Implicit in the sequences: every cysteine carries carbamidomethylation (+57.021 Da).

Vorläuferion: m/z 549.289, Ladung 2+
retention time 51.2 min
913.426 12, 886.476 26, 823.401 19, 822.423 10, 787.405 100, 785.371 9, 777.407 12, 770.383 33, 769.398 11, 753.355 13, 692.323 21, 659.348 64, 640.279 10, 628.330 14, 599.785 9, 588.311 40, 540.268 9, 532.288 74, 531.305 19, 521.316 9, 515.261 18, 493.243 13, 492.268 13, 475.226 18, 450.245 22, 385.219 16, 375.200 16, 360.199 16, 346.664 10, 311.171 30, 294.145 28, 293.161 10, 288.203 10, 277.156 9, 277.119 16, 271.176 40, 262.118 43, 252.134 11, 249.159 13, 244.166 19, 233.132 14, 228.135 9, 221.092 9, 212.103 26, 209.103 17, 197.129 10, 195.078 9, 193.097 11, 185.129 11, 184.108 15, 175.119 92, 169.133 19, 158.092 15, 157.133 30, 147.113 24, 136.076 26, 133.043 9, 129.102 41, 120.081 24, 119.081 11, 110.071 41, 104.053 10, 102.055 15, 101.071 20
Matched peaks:
175.119 → y1
360.199 → y3
475.226 → y4
588.311 → y5
659.348 → y6
787.405 → y7
886.476 → y8
492.268 → y9(2+)
212.103 → b2
311.171 → b3
158.092 → y1-NH3
769.398 → y7-H2O
770.383 → y7-NH3
195.078 → b2-NH3
293.161 → b3-H2O
294.145 → b3-NH3
493.243 → b5-NH3
184.108 → a2
157.133 → internal-AL-CO
169.133 → internal-PV-CO
185.129 → internal-AL
197.129 → internal-PV
228.135 → internal-VQ
101.071 → immonium Q
Top hit: NPVQALDNAR
Estimated confidence: 99%
Share of listed intensity explained: 47%
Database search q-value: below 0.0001
Protein match: Aldo-keto reductase protein (pRL120760, Q1M357)
Protein positions: 295-304
Residues the ladder does not order: N8-A9

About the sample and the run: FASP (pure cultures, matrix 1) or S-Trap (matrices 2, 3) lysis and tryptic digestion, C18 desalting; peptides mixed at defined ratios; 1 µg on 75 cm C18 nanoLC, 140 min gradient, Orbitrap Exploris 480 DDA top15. The protease here was trypsin. The mass spectrometer used was Orbitrap Exploris 480, with HCD as the fragmentation method.